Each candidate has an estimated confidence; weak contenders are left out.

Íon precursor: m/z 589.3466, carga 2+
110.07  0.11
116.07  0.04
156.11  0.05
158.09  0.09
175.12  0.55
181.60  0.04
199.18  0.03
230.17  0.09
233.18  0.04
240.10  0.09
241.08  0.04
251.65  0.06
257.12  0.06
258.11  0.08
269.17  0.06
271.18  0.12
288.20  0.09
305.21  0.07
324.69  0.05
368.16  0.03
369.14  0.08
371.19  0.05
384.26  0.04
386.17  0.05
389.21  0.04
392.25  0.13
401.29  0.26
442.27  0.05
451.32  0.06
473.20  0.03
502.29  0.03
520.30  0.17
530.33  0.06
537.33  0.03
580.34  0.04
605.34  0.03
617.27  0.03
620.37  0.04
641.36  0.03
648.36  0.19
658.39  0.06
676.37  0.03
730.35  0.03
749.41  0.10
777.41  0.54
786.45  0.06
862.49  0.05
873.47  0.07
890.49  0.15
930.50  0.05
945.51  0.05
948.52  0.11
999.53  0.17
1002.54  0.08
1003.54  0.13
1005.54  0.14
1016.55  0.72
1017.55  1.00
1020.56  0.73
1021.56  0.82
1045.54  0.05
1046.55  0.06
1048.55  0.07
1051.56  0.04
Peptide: [+304.2071]-SQQEILR
Certainty: 99%
Other contenders: nothing close
PTMs: a TMTpro tag on the N-terminus; Calculated mass: 1176.6787 Da; Precursor mass error: -0.1 ppm; Matched intensity: 35%; Backbone bonds with an ion: 6 of 6; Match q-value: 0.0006; Protein's organism: Mus musculus; Precursor neutral mass: 1176.679 Da; Stretches of unproven order: none
Interpreted peaks: [(175.12, "y1"), (777.41, "b4"), (401.29, "y3"), (648.36, "b3"), (520.30, "b2"), (890.49, "b5"), (392.25, "b1"), (271.18, "y2-NH3"), (749.41, "a4"), (158.09, "y1-NH3"), (288.20, "y2"), (305.21, "cleaved tag"), (658.39, "y5"), (786.45, "y6"), (530.33, "y4"), (862.49, "a5"), (371.19, "internal-QEI"), (386.17, "internal-QQE"), (580.34, "precursor-H2O²⁺"), (620.37, "a3"), (384.26, "y3-NH3"), (502.29, "b2-H2O"), (368.16, "internal-QQE-H2O"), (641.36, "y5-NH3")]

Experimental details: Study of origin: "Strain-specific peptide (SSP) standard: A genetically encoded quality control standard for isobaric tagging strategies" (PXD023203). The sample was sourced from Mus musculus. Sample details: material: liver; mixed channels: liver from 8 mouse strains (129S1/SvImJ, A/J, C57BL/6J, CAST/EiJ, NOD/ShiLtJ, NZO/HlLtJ, PWK/PhJ, WSB/EiJ). The protease here was trypsin. The spectra come from Orbitrap Eclipse, and fragmentation was by HCD.